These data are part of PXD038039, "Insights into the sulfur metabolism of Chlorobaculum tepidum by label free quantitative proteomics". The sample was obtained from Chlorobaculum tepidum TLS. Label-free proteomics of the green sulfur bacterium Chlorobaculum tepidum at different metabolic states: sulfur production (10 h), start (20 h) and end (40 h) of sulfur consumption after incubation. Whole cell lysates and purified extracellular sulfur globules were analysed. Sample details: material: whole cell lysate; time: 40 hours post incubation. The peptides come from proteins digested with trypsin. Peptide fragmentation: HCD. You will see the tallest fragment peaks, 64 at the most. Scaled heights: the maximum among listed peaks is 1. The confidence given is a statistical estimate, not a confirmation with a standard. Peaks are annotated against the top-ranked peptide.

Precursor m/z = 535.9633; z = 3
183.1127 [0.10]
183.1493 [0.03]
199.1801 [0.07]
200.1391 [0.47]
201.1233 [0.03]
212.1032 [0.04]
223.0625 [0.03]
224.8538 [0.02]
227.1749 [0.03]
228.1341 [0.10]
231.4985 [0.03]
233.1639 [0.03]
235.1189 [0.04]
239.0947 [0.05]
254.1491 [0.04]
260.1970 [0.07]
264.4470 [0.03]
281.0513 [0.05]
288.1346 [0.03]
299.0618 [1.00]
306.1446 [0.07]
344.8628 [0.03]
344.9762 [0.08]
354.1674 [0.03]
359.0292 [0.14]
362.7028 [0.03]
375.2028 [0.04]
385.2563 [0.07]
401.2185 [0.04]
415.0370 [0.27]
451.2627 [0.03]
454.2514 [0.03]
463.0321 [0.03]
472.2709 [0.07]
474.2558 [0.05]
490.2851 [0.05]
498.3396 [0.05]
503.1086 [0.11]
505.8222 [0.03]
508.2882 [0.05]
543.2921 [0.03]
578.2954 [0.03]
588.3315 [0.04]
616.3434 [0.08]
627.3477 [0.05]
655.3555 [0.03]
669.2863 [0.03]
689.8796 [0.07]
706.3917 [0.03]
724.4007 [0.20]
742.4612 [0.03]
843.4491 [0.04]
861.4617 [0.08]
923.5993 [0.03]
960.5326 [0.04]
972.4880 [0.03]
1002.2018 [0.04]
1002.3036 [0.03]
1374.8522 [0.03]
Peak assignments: 260.1970 [y2]; 490.2851 [y4]; 627.3477 [y5]; 724.4007 [y6]; 362.7028 [y6(2+)]; 861.4617 [y7]; 960.5326 [y8]; 616.3434 [y11(2+)]; 689.8796 [y12(2+)]; 228.1341 [b2]; 375.2028 [b3]; 472.2709 [y4-18]; 706.3917 [y6-18]; 843.4491 [y7-18]; 200.1391 [a2]; 288.1346 [internal FGT-18]; 306.1446 [internal FGT]; 578.2954 [internal PHTEL]
Assignment: NLFGTLVHPHTELK
Chance of being right: 0.99
Mods: none
Chemical formula: C74H116N20O20
Explained intensity: 35%
Cleavages seen: 8 of 13
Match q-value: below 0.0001
Protein's organism: Chlorobaculum tepidum
Observed mass: 1604.868 Da